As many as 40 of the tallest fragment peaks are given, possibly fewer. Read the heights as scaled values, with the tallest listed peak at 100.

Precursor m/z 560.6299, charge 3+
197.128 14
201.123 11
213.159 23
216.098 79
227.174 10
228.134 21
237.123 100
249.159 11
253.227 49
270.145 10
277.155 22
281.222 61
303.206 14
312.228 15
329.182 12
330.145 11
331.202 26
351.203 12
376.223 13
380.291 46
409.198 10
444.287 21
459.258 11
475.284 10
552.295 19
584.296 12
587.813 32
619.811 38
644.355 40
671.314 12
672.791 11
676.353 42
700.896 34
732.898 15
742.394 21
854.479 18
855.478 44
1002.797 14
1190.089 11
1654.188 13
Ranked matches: unassigned

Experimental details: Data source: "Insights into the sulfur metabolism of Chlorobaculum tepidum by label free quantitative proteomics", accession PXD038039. Sample origin: Chlorobaculum tepidum TLS. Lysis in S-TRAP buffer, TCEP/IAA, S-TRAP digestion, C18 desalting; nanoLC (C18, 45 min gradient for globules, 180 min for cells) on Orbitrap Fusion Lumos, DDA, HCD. Conditions of this sample: material: whole cell lysate; time: 40 hours post incubation. The digest was prepared with trypsin. Ions fragmented via HCD.